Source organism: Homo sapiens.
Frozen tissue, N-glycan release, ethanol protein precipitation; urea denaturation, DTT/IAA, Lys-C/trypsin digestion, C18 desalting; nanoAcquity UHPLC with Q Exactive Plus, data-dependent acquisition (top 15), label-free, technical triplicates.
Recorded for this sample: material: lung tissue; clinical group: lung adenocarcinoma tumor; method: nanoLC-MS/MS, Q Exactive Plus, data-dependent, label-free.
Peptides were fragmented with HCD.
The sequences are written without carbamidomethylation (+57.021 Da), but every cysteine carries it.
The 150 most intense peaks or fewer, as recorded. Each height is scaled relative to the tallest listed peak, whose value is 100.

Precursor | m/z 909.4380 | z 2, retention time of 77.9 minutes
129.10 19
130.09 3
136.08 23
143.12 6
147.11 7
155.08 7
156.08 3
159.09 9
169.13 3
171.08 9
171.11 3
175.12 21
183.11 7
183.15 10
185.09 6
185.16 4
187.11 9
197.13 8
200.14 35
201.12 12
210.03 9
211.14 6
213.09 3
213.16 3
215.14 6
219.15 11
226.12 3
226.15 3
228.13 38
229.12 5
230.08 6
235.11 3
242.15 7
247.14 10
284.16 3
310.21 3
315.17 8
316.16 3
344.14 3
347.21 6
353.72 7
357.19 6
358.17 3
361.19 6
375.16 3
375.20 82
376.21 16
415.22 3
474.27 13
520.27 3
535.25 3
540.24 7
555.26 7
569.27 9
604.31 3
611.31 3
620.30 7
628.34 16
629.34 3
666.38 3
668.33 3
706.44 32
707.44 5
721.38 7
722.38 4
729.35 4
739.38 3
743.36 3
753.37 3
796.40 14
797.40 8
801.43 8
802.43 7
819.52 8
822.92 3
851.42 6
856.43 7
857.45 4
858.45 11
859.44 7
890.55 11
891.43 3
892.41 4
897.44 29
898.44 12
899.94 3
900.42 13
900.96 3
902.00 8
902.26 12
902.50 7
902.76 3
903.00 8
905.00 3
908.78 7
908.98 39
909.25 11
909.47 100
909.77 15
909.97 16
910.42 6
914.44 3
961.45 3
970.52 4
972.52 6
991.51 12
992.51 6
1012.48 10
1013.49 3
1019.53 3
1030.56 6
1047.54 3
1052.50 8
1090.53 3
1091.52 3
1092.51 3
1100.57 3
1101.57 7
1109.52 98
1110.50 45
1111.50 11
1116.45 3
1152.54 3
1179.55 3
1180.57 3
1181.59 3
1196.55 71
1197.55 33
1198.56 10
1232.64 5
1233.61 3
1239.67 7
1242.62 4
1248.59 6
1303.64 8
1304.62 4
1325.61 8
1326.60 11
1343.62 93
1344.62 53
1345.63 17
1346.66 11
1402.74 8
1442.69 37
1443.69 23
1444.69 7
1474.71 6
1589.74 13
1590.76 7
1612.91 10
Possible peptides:
1. NLFVFSPDTGAVSGSYR with an M+1 precursor - 0.90
Mods: none
Chemical formula: C82H121N21O26
Monoisotopic mass: 1815.8792 Da
From protein: Alpha-L-iduronidase (IDUA, P35475)
Taxon: Homo sapiens
Observed mass: 1816.861 Da (M+1 peak)
Order taken from the database: N1-L2, S13-Y16
Fragment ions: 175.12: y1 | 569.27: y5 | 668.33: y6 | 739.38: y7 | 796.40: y8 | 897.44: y9 | 1012.48: y10 | 1109.52: y11 | 555.26: y11++ | 1196.55: y12 | 1343.62: y13 | 1442.69: y14 | 228.13: b2 | 375.20: b3 | 474.27: b4 | 1091.52: y11-H2O | 1325.61: y13-H2O | 1326.60: y13-NH3 | 357.19: b3-H2O | 358.17: b3-NH3 | 604.31: b5-NH3 | 200.14: a2 | 347.21: a3 | 899.94: precursor-H2O++ | 143.12: internal AV-CO | 171.11: internal AV | 185.09: internal SP | 187.11: internal VS | 213.09: internal PD | 219.15: internal FV-CO | 235.11: internal FS | 247.14: internal FV | 315.17: internal GAVS | 136.08: imm(Y) | 376.21: b3 M+1 | 797.40: y8 M+1 | 898.44: y9 M+1 | 1013.49: y10 M+1 | 1092.51: y11-H2O M+1 | 1197.55: y12 M+1 | 1198.56: y12 M+2 | 1344.62: y13 M+1 | 1345.63: y13 M+2 | 1443.69: y14 M+1 | 1444.69: y14 M+2